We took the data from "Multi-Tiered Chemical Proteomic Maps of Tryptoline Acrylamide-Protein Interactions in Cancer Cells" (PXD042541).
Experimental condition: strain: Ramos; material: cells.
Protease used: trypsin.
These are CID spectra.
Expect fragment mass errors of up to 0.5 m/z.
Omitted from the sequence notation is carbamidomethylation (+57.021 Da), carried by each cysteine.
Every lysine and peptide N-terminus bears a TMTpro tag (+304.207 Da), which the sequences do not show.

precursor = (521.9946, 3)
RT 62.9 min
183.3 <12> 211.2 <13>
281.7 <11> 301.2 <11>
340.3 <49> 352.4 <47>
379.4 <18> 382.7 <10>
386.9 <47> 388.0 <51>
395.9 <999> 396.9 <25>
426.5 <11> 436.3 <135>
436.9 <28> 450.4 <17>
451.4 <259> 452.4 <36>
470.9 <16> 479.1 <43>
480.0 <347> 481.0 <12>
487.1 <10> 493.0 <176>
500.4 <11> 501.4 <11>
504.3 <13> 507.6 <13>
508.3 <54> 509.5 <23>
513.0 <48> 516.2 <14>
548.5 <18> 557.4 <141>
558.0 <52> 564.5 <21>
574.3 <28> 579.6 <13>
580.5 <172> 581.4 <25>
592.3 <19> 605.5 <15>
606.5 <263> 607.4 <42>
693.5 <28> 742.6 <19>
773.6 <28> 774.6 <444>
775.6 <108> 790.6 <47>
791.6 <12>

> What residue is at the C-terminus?
Lysine, K.

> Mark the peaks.
352.4: b4^2 | 386.9: y4-H2O^2 | 388.0: b5^2 | 395.9: y4^2 | 436.3: b6^2 | 451.4: y1 | 452.4: y1 isotope | 480.0: y6^2 | 493.0: b7^2 | 557.4: b8^2 | 580.5: y2 | 581.4: y2 isotope | 606.5: b3 | 607.4: b3 isotope | 693.5: y3 | 774.6: b5 | 775.6: b5 isotope | 790.6: y4 | 791.6: y4 isotope

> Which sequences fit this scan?
TSIPAPLEK
Confidence: 0.99

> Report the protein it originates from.
RNA-binding protein 6 (RBM6, P78332), residues 581 to 589.

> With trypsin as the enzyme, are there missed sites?
Count: 0.

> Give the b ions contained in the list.
b3, b4, b5, b6, b7 and b8.